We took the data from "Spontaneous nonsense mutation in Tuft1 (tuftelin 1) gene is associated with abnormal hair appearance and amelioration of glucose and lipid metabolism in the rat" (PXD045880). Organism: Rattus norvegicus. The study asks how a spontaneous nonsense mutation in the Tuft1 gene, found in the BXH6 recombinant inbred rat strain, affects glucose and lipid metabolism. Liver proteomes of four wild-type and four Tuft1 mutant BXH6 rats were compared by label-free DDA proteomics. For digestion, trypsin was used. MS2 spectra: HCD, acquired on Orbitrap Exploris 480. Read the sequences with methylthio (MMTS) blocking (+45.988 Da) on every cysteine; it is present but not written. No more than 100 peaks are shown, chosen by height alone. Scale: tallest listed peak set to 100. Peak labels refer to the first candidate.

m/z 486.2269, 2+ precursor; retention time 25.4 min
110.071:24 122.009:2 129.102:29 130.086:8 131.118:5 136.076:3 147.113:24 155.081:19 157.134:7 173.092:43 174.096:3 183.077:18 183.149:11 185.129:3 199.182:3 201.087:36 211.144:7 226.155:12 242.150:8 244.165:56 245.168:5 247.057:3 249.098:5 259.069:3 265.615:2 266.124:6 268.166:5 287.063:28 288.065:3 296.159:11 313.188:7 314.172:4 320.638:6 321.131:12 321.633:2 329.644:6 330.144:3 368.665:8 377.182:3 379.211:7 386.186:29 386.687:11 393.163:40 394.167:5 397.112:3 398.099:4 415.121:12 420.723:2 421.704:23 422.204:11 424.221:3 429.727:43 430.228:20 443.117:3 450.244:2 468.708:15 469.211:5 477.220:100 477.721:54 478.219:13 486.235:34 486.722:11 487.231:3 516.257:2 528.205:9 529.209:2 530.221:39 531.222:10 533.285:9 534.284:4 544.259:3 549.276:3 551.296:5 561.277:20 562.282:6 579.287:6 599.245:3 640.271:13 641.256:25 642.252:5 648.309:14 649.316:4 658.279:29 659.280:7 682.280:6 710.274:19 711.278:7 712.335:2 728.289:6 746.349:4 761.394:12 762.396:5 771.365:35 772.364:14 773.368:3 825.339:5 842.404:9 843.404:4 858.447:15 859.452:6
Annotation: 477.220 is precursor-H2O^2+, 244.165 is y2, 477.721 is precursor-H2O^2+ M+1, 173.092 is a2, 393.163 is y3, 530.221 is y4, 201.087 is b2, 771.365 is y6, 386.186 is y6^2+, 658.279 is y5, 129.102 is y1-H2O, 287.063 is int HC, 641.256 is y5-NH3, 147.113 is y1, 110.071 is Imm-H, 421.704 is y7^2+, 561.277 is b5-H2O, 710.274 is b6-H2O, 183.077 is b2-H2O, 772.364 is y6 M+1, 478.219 is precursor-H2O^2+ M+2, 226.155 is y2-H2O, 321.131 is y5-NH3^2+, 415.121 is int QHC, 386.687 is y6^2+ M+1, 296.159 is b3-H2O, 422.204 is y7^2+ M+1, 531.222 is y4 M+1, 528.205 is int LQHC, 842.404 is y7, 242.150 is int LQ, 130.086 is y1-NH3, 313.188 is int ALQ, 659.280 is y5 M+1, 379.211 is int LQH, 157.134 is int AL-CO, 711.278 is b6-H2O M+1, 579.287 is b5, 266.124 is int QH, 728.289 is b6, 329.644 is y5^2+, 562.282 is b5-H2O M+1, 825.339 is b7, 245.168 is y2 M+1, 394.167 is y3 M+1, 551.296 is a5, 843.404 is y7 M+1, 314.172 is b3, 174.096 is a2 M+1, 424.221 is b4-H2O, 330.144 is y5^2+ M+1, 288.065 is int HC M+1, 185.129 is int AL, 773.368 is y6 M+2, 259.069 is int HC-CO, 247.057 is int CP, 529.209 is int LQHC M+1, 321.633 is y5-NH3^2+ M+1, 450.244 is int ALQH, 265.615 is y4^2+
Leading candidate: EALQHCPK, probability 99%
Modifications: only the fixed ones | Chemical formula: C40H66N12O12S2 | Error: +2.9 ppm | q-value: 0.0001 | Source protein: Alanine--glyoxylate aminotransferase (Agxt, P09139) | Precursor neutral mass: 970.439 Da | Stretches of unproven order: none